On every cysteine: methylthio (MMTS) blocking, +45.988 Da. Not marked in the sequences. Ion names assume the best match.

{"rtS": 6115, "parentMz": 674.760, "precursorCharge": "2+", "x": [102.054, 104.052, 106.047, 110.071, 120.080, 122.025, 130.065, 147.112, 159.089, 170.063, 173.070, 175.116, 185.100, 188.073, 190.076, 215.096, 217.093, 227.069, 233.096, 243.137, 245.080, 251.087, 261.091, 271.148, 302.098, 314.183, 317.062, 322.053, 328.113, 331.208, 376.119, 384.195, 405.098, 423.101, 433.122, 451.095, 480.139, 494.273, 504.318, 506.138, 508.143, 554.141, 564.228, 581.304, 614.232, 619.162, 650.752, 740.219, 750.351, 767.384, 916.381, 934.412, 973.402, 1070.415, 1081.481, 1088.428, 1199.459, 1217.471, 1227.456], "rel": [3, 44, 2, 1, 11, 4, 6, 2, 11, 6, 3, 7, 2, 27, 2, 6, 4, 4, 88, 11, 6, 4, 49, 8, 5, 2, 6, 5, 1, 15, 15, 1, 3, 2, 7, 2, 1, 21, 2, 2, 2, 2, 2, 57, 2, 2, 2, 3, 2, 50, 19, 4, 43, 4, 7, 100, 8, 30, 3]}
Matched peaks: 102.054: imm E | 104.052: imm M | 159.089: imm W | 233.096: a2+ | 261.091: b2+ | 302.098: internal EDG | 314.183: y3-NH3+ | 322.053: internal DGC | 331.208: y3+ | 376.119: b3+ | 384.195: y6++ | 451.095: internal EDGC | 480.139: internal GCWS | 494.273: y4+ | 581.304: y5+ | 750.351: y6-NH3+ | 767.384: y6+ | 916.381: y7+ | 973.402: y8+ | 1070.415: y9-H2O+ | 1088.428: y9+ | 1199.459: y10-H2O+ | 1217.471: y10+
Candidate: MEDGCWSYVGR (99%)
Elemental formula: C56H81N15O18S3
Calculated monoisotopic mass: 1347.5046 Da
Share of listed intensity explained: 77%
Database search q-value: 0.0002
Neutral mass: 1347.505 Da
Cleavage: one end was not made by the enzyme
Stretches of unproven order: V9-R11

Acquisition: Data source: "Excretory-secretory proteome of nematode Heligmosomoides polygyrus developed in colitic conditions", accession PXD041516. Sample: Heligmosomoides polygyrus bakeri. Conditions of this sample: material: excretory-secretory products; time: L4 stage (6 days post infection). Enzyme used for proteolysis: trypsin. What were the spectra measured on? LTQ Orbitrap Elite.